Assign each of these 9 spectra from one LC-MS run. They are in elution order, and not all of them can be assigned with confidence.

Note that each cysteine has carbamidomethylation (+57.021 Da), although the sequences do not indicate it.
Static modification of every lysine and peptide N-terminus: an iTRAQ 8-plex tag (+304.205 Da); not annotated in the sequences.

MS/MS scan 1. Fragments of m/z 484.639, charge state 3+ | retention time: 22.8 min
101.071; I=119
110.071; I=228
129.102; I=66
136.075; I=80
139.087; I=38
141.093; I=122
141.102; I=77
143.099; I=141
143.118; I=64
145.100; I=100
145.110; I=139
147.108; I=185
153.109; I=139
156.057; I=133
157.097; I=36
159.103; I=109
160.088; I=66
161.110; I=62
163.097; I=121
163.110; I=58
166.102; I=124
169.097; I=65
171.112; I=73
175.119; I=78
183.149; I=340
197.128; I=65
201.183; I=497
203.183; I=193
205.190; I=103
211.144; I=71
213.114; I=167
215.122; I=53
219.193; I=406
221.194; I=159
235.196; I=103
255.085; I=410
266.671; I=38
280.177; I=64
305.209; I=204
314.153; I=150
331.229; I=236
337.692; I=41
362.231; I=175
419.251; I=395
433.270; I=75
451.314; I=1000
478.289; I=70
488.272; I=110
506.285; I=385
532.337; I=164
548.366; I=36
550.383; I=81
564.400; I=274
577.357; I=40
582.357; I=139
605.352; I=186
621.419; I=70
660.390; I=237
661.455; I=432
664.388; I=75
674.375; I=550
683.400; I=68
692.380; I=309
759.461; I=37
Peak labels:
- y1 +K, 451.314
- y2 +L, 564.400
- y3 +P, 661.455
- y3 2+, 331.229
- b1 +G, 362.231
- b2 +G, 419.251
- b3 +S, 506.285
- b4 +V, 605.352
- b5 +S, 692.380
- b3-H2O, 488.272
- b5-H2O, 674.375
- a3, 478.289
- a4, 577.357
- a5, 664.388
- whole tag, 305.209
Matches:
* GGSVSVPLK | 0.98
Mods: only the fixed ones | Protein match: N-acylneuraminate cytidylyltransferase (PCOR1329_LOCUS29258, A0ABN9SF44) | Measured neutral mass: 1450.895 Da

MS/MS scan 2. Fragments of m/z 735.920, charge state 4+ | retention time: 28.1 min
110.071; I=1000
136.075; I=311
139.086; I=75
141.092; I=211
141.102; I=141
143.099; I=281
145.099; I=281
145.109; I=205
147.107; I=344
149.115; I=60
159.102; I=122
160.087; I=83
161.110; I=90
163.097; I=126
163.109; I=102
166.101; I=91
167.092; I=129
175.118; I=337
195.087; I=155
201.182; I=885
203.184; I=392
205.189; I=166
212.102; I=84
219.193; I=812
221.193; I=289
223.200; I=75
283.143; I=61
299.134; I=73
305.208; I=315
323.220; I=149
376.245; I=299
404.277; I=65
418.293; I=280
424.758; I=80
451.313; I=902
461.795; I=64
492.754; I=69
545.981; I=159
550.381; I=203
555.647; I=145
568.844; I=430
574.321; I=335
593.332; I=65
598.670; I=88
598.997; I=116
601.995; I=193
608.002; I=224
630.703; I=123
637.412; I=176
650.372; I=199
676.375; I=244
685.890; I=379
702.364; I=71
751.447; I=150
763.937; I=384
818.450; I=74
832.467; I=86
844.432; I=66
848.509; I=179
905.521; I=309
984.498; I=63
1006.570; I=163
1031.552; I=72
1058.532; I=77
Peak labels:
- y1 +K, 451.313
- y2 +V, 550.381
- y3 +S, 637.412
- y4 +N, 751.447
- y5 +P, 848.509
- y5 2+, 424.758
- y6 +G, 905.521
- y7 +T, 1006.570
- b1 +A, 376.245
- b3 2+ +NK, 461.795
- b5 2+ +VD, 568.844
- b6 2+ +Y, 650.372
- b7 2+ +A, 685.890
- b9 2+ +VG, 763.937
- b10 2+ +H, 832.467
- b11 3+ +G, 574.321
- b12 3+ +T, 608.002
- GH-CO internal, 167.092
- GH internal, 195.087
- PN internal, 212.102
- PNS internal, 299.134
- immonium H, 110.071
- immonium Y, 136.075
- whole tag, 305.208
Matches:
* ANKVDYAVGHGTLTGPNSVK | 0.99
Mods: only the fixed ones | Protein match: Dihydrolipoyl dehydrogenase (PCOR1329_LOCUS24523, A0ABN9RX77) | Measured neutral mass: 2939.651 Da

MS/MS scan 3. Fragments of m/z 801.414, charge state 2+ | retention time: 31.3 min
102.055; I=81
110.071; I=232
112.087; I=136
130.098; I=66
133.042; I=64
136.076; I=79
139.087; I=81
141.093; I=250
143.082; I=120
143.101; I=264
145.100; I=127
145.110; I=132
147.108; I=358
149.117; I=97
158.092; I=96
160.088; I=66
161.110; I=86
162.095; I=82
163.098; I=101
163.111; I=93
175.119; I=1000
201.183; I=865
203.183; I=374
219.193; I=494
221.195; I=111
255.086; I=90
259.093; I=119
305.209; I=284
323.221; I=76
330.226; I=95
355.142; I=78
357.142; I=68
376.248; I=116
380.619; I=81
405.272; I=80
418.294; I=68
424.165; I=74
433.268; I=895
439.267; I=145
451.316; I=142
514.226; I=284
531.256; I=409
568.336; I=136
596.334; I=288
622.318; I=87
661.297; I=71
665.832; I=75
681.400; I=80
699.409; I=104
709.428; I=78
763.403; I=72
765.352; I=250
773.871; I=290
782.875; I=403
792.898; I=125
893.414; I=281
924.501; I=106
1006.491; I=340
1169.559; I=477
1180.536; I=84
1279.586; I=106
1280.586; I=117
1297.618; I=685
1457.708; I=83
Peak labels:
- y1 +R, 175.119
- y5, 531.256
- y7 +SF, 765.352
- y8 +Q, 893.414
- y9 +L, 1006.491
- y10 +Y, 1169.559
- b1 +Q, 433.268
- b2 +Y, 596.334
- b3 +L, 709.428
- b5 +QS, 924.501
- y1-NH3, 158.092
- y5-NH3, 514.226
- y6-NH3, 661.297
- a1, 405.272
- a2, 568.336
- precursor-NH3 2+, 792.898
- PGSD internal, 357.142
- immonium R-NH3, 112.087
- immonium Y, 136.076
Matches:
* QYLQSFPGSDR | 0.95
Mods: only the fixed ones | Measured neutral mass: 1600.813 Da

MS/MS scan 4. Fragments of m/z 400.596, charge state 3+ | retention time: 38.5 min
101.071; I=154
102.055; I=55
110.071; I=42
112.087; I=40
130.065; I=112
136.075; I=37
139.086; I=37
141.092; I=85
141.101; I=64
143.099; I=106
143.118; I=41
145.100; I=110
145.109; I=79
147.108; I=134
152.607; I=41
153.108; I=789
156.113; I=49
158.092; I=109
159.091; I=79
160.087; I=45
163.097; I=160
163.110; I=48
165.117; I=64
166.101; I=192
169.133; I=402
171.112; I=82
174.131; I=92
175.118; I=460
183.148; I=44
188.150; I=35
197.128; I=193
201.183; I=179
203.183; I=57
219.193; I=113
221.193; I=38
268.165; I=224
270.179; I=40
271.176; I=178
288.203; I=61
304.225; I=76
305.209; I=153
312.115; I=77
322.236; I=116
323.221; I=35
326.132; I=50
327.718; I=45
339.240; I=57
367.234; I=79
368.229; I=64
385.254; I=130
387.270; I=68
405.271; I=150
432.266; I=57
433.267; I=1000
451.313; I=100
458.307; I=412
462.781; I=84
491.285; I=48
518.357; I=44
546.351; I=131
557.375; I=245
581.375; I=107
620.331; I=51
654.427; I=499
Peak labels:
- y1 +R, 175.118
- y2 +L, 288.203
- y3 +V, 387.270
- y4 +A, 458.307
- y5 +V, 557.375
- y6 +P, 654.427
- y6 2+, 327.718
- b1 +Q, 433.267
- b2 +L, 546.351
- y1-NH3, 158.092
- y2-NH3, 271.176
- a1, 405.271
- a2, 518.357
- PVA internal, 268.165
- VAV internal, 270.179
- PVAV internal, 367.234
- immonium Q, 101.071
- immonium R-NH3, 112.087
Matches:
* QLPVAVLR | 0.99
Mods: only the fixed ones | Protein match: Uncharacterized protein (PCOR1329_LOCUS85618, A0ABN9YIS1) | Measured neutral mass: 1198.766 Da

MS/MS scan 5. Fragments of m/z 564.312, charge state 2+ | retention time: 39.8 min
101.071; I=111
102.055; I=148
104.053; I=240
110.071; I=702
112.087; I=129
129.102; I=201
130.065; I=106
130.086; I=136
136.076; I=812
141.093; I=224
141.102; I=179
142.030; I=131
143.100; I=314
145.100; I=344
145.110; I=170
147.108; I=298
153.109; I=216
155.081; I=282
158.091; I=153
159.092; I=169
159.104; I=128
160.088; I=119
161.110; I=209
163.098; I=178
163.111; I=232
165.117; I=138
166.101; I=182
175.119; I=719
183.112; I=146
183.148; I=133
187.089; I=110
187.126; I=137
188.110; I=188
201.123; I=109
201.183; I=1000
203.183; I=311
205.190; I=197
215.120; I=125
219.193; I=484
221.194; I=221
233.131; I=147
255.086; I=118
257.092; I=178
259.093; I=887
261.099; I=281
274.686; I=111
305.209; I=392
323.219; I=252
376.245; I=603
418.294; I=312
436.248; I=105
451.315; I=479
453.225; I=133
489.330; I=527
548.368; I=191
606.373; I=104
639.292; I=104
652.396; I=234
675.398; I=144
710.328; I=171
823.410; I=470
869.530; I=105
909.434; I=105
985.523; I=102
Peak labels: none
Matches: not identified
Measured neutral mass: 1126.609 Da

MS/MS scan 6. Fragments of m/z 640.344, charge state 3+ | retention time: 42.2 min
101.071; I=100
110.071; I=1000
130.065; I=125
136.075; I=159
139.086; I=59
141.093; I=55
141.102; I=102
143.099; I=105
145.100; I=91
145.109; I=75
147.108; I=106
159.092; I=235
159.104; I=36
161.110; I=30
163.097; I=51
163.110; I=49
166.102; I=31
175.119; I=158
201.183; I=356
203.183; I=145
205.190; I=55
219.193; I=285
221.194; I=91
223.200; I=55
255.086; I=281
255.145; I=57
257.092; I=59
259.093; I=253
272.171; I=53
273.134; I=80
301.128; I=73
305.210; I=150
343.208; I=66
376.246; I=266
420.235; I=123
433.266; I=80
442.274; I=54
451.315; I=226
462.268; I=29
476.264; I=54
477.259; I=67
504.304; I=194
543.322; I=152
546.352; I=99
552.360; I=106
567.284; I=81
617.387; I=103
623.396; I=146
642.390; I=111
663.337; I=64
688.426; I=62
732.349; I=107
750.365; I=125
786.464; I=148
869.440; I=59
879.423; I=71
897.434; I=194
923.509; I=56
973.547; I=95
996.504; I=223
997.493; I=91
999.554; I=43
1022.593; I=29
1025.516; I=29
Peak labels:
- y1 +K, 451.315
- y2 +T, 552.360
- y3 +A, 623.396
- y4 +Y, 786.464
- y5 +H, 923.509
- y5 2+, 462.268
- y6 +V, 1022.593
- b1 +D, 420.235
- b2 +G, 477.259
- b3 +W, 663.337
- b4 +S, 750.365
- b5 +F, 897.434
- b6 +V, 996.504
- b7 2+ +H, 567.284
- b4-H2O, 732.349
- b5-H2O, 879.423
- a5, 869.440
- HY-CO internal, 273.134
- HY internal, 301.128
- immonium H, 110.071
- immonium Y, 136.075
- immonium W, 159.092
- whole tag, 305.210
Matches:
* DGWSFVHYATK | 0.99
Mods: only the fixed ones | Protein match: RRM domain-containing protein (PCOR1329_LOCUS43318, A0ABN9TXL9) | Measured neutral mass: 1918.010 Da

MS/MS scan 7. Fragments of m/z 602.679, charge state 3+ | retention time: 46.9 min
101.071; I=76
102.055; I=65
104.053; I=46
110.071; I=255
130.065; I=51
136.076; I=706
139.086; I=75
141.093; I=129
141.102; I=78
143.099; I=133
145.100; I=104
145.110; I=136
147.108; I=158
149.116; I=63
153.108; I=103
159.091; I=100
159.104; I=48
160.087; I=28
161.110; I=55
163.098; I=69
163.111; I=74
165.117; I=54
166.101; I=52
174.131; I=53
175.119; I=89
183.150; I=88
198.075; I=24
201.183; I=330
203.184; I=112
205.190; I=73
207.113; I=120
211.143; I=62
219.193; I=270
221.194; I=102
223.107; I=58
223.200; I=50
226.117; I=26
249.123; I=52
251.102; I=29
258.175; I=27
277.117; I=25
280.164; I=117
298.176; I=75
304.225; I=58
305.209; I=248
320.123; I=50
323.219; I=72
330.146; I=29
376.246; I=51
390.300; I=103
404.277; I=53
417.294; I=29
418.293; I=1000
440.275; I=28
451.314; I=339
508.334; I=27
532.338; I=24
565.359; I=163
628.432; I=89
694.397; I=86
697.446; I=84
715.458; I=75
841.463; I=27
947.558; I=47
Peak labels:
- y1 +K, 451.314
- y2 +N, 565.359
- y3 +E, 694.397
- y4 +F, 841.463
- b1 +I, 418.293
- b3 +PL, 628.432
- b4 +S, 715.458
- b4-H2O, 697.446
- a1, 390.300
- PLS-H2O internal, 280.164
- PLS internal, 298.176
- immonium E, 102.055
- immonium Y, 136.076
- whole tag, 305.209
Matches:
* IPLSYSFENK | 0.95
Mods: only the fixed ones | Measured neutral mass: 1805.015 Da

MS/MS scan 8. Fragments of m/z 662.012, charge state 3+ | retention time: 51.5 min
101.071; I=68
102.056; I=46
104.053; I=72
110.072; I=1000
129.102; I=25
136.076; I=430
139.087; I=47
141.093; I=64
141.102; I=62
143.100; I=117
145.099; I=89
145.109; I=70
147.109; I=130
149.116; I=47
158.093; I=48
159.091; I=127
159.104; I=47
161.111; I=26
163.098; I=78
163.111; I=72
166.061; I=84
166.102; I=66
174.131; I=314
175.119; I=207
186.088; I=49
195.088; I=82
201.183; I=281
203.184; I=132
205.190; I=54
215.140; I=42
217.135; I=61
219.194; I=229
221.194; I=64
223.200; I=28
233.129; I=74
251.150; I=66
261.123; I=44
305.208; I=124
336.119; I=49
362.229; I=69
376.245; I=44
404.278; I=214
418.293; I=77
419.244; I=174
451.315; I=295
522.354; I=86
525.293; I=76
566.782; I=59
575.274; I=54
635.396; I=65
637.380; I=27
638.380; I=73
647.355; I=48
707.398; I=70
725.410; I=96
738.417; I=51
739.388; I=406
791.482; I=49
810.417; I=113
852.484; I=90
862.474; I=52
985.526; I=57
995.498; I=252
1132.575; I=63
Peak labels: none
Matches: no reliable match
Measured neutral mass: 1983.014 Da

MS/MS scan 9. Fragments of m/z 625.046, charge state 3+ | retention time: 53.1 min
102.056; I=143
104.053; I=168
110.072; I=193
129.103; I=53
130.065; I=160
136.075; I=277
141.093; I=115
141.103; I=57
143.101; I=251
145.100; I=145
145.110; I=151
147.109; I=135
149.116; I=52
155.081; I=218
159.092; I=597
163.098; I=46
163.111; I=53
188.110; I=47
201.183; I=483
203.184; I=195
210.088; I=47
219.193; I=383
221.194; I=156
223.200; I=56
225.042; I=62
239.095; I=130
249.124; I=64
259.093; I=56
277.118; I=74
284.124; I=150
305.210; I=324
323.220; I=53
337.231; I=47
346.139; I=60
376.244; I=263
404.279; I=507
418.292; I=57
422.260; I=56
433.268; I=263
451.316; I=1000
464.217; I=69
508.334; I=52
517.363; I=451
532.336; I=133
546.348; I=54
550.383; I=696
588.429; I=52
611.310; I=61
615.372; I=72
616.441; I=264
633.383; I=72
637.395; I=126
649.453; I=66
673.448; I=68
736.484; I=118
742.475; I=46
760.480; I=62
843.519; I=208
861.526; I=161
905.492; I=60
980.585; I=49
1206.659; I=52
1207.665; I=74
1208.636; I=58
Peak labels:
- y1 +K, 451.316
- y2 +V, 550.383
- y3 +V, 649.453
- y4 +S, 736.484
- y5 2+ +E, 433.268
- b1 +V, 404.279
- b2 +L, 517.363
- b4 +VG, 673.448
- b5 +S, 760.480
- b6 +T, 861.526
- b5-H2O, 742.475
- b6-H2O, 843.519
- b9-H2O, 1206.659
- a3, 588.429
- immonium E, 102.056
- whole tag, 305.210
- b9-H2O isotope, 1207.665
Matches:
* VLVGSTFESVVK | 0.99
Mods: only the fixed ones | Protein match: Protein disulfide-isomerase (PCOR1329_LOCUS60457, A0ABN9VTN5) | Measured neutral mass: 1872.116 Da

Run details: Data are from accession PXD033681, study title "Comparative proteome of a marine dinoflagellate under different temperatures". The sample comes from Prorocentrum donghaiense. Experimental condition: material: cells; medium: K medium in filtered seawater (30 psu); itraq mix: 19, 22, 25 and 28 °C, two biological replicates each. Digestion: trypsin. Instrument and fragmentation method: Q Exactive, HCD.